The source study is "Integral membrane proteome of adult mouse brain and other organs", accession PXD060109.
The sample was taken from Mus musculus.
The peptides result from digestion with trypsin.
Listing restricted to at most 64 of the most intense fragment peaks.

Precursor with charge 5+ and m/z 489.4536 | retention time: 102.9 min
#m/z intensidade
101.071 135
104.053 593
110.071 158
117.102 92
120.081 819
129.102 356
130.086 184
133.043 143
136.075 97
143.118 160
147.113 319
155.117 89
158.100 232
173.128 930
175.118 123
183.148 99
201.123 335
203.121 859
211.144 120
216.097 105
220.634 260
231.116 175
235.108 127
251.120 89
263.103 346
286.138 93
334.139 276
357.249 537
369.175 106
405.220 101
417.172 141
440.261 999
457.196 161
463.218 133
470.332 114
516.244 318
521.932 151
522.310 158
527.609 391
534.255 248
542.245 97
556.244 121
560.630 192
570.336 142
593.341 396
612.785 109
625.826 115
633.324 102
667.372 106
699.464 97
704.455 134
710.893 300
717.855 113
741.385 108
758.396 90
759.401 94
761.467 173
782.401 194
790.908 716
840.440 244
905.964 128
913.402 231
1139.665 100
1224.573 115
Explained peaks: 147.113 [y1 +K], 357.249 [y3 +PL], 470.332 [y4 +L], 761.467 [y6 +PH[+57.0215]], 1139.665 [y9 +HIQ], 570.336 [y9++], 667.372 [y11++ +GH], 710.893 [y12++ +S], 790.908 [y13++ +C[+57.0215]], 527.609 [y13+++], 840.440 [y14++ +V], 560.630 [y14+++], 905.964 [y15++ +M], 201.123 [b2 +TV], 463.218 [b4 +FD], 534.255 [b5 +A], 633.324 [b6 +V], 129.102 [y1-H2O], 130.086 [y1-NH3], 782.401 [y13-NH3++], 516.244 [b5-H2O], 173.128 [a2], 183.148 [int(LP-CO)], 203.121 [int(VM-CO)], 211.144 [int(LP)], 231.116 [int(VM)], 235.108 [int(FD-CO)], 263.103 [int(FD)], 286.138 [int(DAV)], 334.139 [int(FDA)], 405.220 [int(PH[+57.0215]L)], 101.071 [Imm-Q], 104.053 [Imm-M], 110.071 [Imm-H], 120.081 [Imm-F], 133.043 [Imm-C(cam)]
Peptide: TVFDAVMVC[+57.0215]SGHHIQPH[+57.0215]LPLK [55%]; else TVFDAVMVC[+57.0215]SGHH[+57.0215]IQPHLPLK [15%]
Too few site-determining ions to place the modification firmly.
Measured neutral mass: 2442.232 Da